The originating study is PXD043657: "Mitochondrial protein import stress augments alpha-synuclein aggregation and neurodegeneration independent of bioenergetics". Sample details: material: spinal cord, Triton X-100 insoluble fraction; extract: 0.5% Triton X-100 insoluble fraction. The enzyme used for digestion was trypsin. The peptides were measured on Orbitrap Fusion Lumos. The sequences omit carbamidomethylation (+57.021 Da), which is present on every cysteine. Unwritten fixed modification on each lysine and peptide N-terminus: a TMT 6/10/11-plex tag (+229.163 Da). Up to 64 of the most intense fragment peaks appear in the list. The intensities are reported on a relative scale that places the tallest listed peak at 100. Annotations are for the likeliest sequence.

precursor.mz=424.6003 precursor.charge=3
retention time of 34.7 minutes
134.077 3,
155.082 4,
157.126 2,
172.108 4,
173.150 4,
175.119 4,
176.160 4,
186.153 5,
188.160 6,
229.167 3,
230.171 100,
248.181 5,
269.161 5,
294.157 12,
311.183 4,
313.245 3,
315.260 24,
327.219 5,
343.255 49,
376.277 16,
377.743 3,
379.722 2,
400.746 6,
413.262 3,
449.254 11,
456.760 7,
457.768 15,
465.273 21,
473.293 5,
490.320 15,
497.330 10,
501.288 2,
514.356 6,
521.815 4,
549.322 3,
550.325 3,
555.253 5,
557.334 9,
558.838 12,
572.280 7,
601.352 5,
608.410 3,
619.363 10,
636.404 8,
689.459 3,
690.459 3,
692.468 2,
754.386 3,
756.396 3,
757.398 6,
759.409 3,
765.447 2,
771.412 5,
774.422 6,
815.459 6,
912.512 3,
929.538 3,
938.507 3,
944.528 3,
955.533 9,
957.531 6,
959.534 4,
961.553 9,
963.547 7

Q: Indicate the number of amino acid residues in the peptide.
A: It contains 7 residues.

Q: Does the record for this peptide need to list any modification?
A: The answer is no.

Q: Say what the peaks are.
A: 376.277 [y1] | 490.320 [y2] | 619.363 [y3] | 929.538 [y6] | 465.273 [y6^2] | 343.255 [b1] | 497.330 [b3] | 327.219 [b4^2] | 473.293 [y2-NH3] | 601.352 [y3-H2O] | 379.722 [y4-NH3^2] | 815.459 [y5-NH3] | 912.512 [y6-NH3] | 456.760 [y6-NH3^2] | 636.404 [b4-NH3] | 765.447 [b5-NH3] | 315.260 [a1] | 311.183 [PGR internal] | 230.171 [intact tag]

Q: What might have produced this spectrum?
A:
* LPGRENK: 0.99

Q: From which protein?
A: Large ribosomal subunit protein eL18 (Rpl18, P35980), residues 72 to 78.

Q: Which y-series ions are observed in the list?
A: y1, y2, y3 and y6.